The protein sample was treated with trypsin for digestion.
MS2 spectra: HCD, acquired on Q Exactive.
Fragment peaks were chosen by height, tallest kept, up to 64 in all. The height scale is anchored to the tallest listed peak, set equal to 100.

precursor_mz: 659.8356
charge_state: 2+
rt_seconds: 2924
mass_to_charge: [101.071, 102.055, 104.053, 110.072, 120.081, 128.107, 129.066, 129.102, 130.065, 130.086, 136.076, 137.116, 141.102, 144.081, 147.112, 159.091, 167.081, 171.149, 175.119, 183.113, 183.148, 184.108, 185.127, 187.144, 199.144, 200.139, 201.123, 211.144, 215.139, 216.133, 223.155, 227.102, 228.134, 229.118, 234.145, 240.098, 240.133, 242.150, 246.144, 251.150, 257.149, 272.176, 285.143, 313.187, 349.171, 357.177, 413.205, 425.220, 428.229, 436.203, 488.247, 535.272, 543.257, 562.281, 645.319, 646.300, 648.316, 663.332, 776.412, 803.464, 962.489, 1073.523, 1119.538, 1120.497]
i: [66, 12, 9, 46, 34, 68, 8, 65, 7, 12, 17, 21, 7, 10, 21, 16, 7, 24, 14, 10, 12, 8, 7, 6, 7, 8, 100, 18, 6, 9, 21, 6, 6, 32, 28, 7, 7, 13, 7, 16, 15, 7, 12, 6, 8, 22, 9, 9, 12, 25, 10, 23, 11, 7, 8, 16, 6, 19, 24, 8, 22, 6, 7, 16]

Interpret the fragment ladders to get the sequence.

Precursor at m/z 659.8356 and 2+, hence neutral mass 1317.657 Da.

y ions in order from the C-terminus, measured from water plus a proton (19.018):
y1 147.112: +128.094 = K
y2 234.145: +87.033 = S
y3 349.171: +115.026 = D
y4 436.203: +87.032 = S
y5 535.272: +99.069 = V
y6 663.332: +128.060 = Q
y7 776.412: +113.080 = L/I
y8 962.489: +186.077 = W
Difference between MH+ and the last y ion: 356.17 = a gap, not read here

b ladder from the N-terminus, baseline proton = 1.007:
b2 229.118: +228.111 = perhaps D + L/I, or E + V, or M + P (order unknown)
b3 357.177: +128.059 = Q
b4 543.257: +186.080 = W

So far the sequence reads [228.111 Da]QWLQVSDSK, with masses in place of the unread parts. L is written for L/I.

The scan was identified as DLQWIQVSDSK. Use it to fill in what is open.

228.111: DL, 228.111 by calculation
The whole peptide comes to 1317.656 Da, against 1317.657 measured.

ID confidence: very high, 99%
Interpreted peaks:
201.12	a2
101.07	Imm-Q
129.10	y1-H2O
229.12	b2
234.15	y2
436.20	y4
776.41	y7
535.27	y5
962.49	y8
357.18	b3
147.11	y1
663.33	y6
159.09	Imm-W
646.30	y6-NH3
428.23	int. LQW
130.09	y1-NH3
543.26	b4
216.13	y2-H2O
349.17	y3
645.32	y6-H2O
1073.52	y9-NH3